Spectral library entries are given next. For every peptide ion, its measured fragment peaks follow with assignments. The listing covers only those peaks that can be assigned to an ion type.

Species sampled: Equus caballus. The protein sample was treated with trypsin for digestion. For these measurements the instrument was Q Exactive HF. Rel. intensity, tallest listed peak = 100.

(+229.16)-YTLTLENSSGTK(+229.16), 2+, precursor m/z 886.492
230.170	100	tag ion
365.238	7	a1
376.275	31	y1
393.233	13	b1
494.281	11	b2
534.345	7	y3
607.365	7	b3
621.375	5	y4
708.411	15	b4
822.450	8	y6
950.539	6	b6
951.486	6	y7
1064.580	8	b7
1165.624	7	y9
Confidence: 99%